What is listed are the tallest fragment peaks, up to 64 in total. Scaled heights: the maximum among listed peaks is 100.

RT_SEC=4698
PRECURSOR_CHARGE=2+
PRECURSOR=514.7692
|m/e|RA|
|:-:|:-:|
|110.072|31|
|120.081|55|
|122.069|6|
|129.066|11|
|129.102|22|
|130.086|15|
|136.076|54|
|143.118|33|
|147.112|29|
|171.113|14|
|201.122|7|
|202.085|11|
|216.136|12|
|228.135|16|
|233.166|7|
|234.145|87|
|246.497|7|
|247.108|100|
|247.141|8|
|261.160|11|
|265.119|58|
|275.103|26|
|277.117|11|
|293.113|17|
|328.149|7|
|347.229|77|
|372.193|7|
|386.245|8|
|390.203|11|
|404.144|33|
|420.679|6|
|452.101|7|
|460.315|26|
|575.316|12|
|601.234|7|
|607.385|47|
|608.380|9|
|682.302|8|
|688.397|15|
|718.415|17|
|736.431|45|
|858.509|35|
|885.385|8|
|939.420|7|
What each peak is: y1 (147.112); y2 (234.145); y3 (347.229); y4 (460.315); y5 (607.385); y6 (736.431); b2 (293.113); b5 (682.302); y1-H2O (129.102); y1-NH3 (130.086); y2-H2O (216.136); y6-H2O (718.415); b2-H2O (275.103); b3-H2O (404.144); a2 (265.119); int. LS (201.122); int. FI-CO (233.166); int. FI (261.160); int. EF (277.117); int. EFI-H2O (372.193); int. EFI (390.203); immonium F (120.081); immonium Y (136.076)
First choice: EYEFILSK
Confidence: very high
Mods: none
Chemical formula: C49H73N9O15
Monoisotopic mass: 1027.5226 Da
Explained intensity: 65%
Cleavages seen: 6 of 7
Source protein: J domain-containing protein (RvY_06637-1, A0A1D1UZ94)
Order taken from the database: E1-Y2

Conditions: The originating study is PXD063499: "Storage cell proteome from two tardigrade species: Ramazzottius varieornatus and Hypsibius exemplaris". The study covers Ramazzottius varieornatus and Hypsibius exemplaris. Two tardigrade species with different desiccation tolerance were compared by proteomics of their isolated storage cells, aiming to identify protein differences that could explain the tolerance disparity. Storage cells were isolated from starved adult animals of each species. Storage cells from 100 starved adults per replicate isolated in HBSS, filtered (35 µm), processed with iST kit (lysis, trypsin digestion); nanoLC C18 120 min gradient, Orbitrap Exploris 480 with FAIMS (CV -45/-60), DDA HCD. Recorded for this sample: material: storage cells; treatment: starved 48 h. Enzyme: trypsin. The instrument in this experiment was Orbitrap Exploris 480; ions were fragmented by HCD.